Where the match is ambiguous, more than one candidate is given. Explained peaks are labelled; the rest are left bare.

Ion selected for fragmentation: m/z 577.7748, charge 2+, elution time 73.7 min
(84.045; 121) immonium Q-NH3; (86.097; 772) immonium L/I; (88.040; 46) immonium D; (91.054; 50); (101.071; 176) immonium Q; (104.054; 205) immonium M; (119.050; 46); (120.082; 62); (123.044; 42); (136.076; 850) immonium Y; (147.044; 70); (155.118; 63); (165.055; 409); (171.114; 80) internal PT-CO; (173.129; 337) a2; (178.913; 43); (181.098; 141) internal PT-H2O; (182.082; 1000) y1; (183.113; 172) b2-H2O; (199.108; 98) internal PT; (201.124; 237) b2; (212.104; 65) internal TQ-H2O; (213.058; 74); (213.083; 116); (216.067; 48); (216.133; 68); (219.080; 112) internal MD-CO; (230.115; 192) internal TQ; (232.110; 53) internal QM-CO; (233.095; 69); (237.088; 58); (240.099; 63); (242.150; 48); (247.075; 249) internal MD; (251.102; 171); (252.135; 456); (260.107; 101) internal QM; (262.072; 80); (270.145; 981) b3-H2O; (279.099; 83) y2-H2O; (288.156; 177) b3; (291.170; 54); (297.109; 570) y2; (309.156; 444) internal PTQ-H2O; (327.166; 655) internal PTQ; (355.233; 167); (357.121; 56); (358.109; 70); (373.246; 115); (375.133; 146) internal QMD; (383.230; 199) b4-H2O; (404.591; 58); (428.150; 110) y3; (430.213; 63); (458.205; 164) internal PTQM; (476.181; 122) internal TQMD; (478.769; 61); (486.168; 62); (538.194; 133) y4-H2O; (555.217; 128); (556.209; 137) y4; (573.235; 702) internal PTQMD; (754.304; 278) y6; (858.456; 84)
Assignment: LSSLPTQMDY [0.99]
Mods: none
Theoretical neutral mass: 1153.5325 Da
Precursor error: +2.2 ppm
Share of listed intensity explained: 77%
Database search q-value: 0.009
Protein: Signal peptidase complex subunit 1 (SPCS1, Q9Y6A9)
Taxon: Homo sapiens
Observed mass: 1153.535 Da

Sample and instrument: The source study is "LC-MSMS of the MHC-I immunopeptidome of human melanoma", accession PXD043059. Sample from Homo sapiens. Conditions of this sample: extract: MHC class I immunoprecipitated peptides. No digest: the peptides were measured without adding a protease. These spectra were measured on orbitrap.